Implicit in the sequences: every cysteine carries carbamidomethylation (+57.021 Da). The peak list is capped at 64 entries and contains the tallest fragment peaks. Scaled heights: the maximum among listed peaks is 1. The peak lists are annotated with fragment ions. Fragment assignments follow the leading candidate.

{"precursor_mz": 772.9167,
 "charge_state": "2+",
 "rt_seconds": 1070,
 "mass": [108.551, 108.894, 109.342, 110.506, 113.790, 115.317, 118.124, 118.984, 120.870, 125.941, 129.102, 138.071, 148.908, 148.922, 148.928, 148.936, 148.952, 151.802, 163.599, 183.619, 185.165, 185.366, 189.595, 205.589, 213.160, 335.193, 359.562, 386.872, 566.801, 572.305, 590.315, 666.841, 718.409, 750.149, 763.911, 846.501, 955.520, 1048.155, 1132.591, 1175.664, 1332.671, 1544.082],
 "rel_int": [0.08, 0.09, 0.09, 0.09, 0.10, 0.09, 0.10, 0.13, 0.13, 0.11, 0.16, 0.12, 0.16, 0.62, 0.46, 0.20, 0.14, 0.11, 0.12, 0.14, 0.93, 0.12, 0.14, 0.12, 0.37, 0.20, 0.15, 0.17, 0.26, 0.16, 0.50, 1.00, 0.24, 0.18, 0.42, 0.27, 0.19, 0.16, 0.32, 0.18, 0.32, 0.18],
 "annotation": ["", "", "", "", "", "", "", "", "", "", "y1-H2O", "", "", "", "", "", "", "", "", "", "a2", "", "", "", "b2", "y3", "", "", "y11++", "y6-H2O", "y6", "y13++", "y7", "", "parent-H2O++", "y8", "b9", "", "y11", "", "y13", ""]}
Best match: VIAEGNDKKPSATSK
Chance of being right: 0.90
Modified residues: none | Molecular formula: C65H113N19O24 | Calculated monoisotopic mass: 1543.8206 Da | Precursor error: -1.1 ppm | Backbone bonds with an ion: 6 of 14 | Observed mass: 1543.819 Da

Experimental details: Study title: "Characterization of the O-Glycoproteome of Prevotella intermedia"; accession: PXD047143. This sample is of Prevotella intermedia ATCC 25611 = DSM 20706 origin. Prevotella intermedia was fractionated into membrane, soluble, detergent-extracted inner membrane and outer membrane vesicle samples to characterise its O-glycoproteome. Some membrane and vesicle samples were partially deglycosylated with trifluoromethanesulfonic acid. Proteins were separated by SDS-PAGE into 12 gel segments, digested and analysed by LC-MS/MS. Conditions of this sample: strain: ATCC 25611. The digesting enzyme was trypsin. Analysis was carried out on Orbitrap Fusion Lumos.